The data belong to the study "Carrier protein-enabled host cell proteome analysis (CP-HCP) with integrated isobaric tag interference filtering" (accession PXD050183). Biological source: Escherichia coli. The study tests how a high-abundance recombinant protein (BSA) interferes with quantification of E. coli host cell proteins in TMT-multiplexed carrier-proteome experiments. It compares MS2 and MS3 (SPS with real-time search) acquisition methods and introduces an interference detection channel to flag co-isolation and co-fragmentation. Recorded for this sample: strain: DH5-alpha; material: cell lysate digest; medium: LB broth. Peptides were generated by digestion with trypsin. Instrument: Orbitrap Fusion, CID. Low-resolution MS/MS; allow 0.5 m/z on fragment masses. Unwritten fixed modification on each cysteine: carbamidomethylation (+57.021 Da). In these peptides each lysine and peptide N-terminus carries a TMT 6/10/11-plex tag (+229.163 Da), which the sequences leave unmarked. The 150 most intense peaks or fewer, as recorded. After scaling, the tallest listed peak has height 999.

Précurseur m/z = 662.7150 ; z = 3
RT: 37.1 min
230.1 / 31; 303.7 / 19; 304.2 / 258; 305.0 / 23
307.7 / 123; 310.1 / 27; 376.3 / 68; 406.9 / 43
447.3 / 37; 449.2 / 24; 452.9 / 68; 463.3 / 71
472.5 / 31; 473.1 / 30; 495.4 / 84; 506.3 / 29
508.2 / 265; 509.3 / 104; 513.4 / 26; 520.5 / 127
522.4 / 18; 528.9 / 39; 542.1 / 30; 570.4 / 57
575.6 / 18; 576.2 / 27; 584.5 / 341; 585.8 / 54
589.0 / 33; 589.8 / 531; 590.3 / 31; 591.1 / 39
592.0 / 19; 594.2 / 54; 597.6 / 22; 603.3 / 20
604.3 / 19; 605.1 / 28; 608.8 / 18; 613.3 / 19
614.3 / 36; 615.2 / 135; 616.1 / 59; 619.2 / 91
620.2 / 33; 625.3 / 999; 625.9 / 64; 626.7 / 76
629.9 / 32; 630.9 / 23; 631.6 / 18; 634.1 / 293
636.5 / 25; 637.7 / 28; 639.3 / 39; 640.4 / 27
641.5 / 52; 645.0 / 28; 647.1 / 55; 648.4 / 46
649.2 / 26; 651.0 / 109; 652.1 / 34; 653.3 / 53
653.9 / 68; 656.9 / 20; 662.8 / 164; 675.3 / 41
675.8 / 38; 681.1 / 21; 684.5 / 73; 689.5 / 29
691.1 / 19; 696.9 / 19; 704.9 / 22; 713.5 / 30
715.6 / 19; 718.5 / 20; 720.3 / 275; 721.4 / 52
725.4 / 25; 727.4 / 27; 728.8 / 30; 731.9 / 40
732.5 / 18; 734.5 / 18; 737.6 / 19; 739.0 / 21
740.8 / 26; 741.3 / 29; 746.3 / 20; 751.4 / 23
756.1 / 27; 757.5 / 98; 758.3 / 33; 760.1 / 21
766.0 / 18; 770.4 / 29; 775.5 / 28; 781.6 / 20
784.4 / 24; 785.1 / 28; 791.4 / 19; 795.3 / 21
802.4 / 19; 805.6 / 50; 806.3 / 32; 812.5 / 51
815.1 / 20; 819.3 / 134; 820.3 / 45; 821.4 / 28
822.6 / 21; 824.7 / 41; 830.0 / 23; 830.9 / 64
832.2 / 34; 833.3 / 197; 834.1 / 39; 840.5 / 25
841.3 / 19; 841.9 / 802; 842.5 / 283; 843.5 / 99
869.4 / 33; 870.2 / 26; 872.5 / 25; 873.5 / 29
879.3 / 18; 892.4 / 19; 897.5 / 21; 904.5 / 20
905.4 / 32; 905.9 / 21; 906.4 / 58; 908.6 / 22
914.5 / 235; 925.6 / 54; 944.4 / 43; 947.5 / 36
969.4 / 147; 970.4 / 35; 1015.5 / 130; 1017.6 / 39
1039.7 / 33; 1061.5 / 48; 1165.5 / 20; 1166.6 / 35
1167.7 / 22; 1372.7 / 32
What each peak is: 625.3 is b9-H2O²⁺ or b9-NH3²⁺; 841.9 is b13²⁺; 584.5 is b8²⁺; 634.1 is b9²⁺; 720.3 is y6; 304.2 is y2; 819.3 is y7; 520.5 is b7²⁺; 307.7 is b3²⁺; 619.2 is y5; 925.6 is b6; 721.4 is y6 M+1; 812.5 is b5; 1061.5 is y9; 820.3 is y7 M+1; 947.5 is y8; 614.3 is b3; 620.2 is y5 M+1; 1039.7 is b7; 1372.7 is y12; 713.5 is b4; 506.3 is y4
Call: RIDVVINQVTISDER
Conf.: 99%
Other possibilities: none
Elemental formula: C82[13C]4H149N24[15N]O28; Error: +6.2 ppm; Backbone bonds with an ion: 10 of 14; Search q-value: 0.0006; Taxon: Escherichia coli; Neutral mass: 1985.123 Da; Residues the ladder does not order: R1-D3, S12-D13, E14-R15